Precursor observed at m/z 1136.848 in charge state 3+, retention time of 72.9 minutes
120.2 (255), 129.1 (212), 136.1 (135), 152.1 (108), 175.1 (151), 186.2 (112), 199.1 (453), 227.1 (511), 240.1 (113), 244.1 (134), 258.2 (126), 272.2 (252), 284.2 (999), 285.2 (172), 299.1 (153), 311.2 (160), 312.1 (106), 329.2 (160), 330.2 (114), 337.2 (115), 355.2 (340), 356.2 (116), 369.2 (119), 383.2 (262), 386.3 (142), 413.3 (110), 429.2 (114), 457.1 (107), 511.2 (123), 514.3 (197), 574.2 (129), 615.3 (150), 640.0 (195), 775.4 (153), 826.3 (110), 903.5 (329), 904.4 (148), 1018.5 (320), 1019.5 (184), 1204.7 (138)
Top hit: [Delta:H(2)C(2)]-EAGVQEADFLANVDKLSEDAFDDQC[Carbamidomethyl]TGANPR
Certainty: 0.90
Modifications: an acetaldehyde adduct on the N-terminus and carbamidomethylation on C25; Matched intensity: 61%; Cleavages seen: 13 of 30; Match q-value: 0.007; Organism: Escherichia coli; Measured neutral mass: 3407.522 Da; Stretches of unproven order: E1-A2, E6-D8, F9-D22, G27-A28
Interpreted peaks: 120.2 -> F immonium, 175.1 -> y1+, 199.1 -> a2+, 227.1 -> b2+, 272.2 -> y2+, 284.2 -> b3+, 369.2 -> y3-NH3+, 383.2 -> b4+, 386.3 -> y3+, 511.2 -> b5+, 514.3 -> y5+, 615.3 -> y6+, 775.4 -> y7+, 826.3 -> b8+, 903.5 -> y8+, 904.4 -> y8+ isotope, 1018.5 -> y9+, 1019.5 -> y9+ isotope

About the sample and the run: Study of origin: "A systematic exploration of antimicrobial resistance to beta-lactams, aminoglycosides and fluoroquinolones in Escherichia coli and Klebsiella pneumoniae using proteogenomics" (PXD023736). The biological material was derived from Escherichia coli. Conditions of this sample: material: cell pellet; medium: Mueller-Hinton II broth; time: overnight culture. Digested with trypsin. Measured on Orbitrap Fusion Lumos (HCD). MS2 resolution: low (0.5 m/z tolerance).